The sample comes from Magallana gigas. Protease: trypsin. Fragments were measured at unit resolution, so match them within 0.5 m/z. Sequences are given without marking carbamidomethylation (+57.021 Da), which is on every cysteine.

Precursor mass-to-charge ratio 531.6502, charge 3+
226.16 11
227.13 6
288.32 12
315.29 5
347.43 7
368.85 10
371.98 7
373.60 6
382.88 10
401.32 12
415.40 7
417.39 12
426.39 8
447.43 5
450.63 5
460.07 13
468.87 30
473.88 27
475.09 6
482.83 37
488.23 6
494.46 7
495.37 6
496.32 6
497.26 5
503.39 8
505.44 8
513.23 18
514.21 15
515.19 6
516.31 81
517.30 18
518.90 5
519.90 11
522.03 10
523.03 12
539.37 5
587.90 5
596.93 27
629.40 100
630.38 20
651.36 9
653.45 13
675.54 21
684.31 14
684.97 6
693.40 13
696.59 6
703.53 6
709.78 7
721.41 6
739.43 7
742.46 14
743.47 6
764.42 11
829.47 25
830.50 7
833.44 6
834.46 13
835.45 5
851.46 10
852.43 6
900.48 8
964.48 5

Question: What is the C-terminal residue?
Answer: Arginine, R.

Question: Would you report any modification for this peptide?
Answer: None to report.

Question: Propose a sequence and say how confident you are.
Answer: PKPAEGLASLLDLIR
Est. probability: 99%

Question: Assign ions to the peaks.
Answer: 629.40 [y5], 516.31 [y4], 482.83 [b10^2+], 596.93 [b12^2+], 473.88 [b10-18^2+], 829.47 [y7], 675.54 [y13-18^2+], 630.38 [y5 isotope], 517.30 [y4 isotope], 742.46 [y6], 684.31 [y13^2+], 653.45 [b13^2+], 693.40 [b7], 834.46 [b9-17], 401.32 [y3], 288.32 [y2], 417.39 [b9-18^2+], 226.16 [b2], 764.42 [b8], 851.46 [b9], 382.88 [b8^2+], 426.39 [b9^2+], 900.48 [y8], 347.43 [b7^2+], 415.40 [y7^2+], 830.50 [y7 isotope], 852.43 [b9 isotope], 743.47 [y6 isotope], 833.44 [b9-18], 315.29 [y5^2+], 964.48 [b10], 835.45 [b9-17 isotope], 539.37 [b11^2+]

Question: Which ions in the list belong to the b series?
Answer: b2, b7, b8, b9, b10, b11, b12 and b13.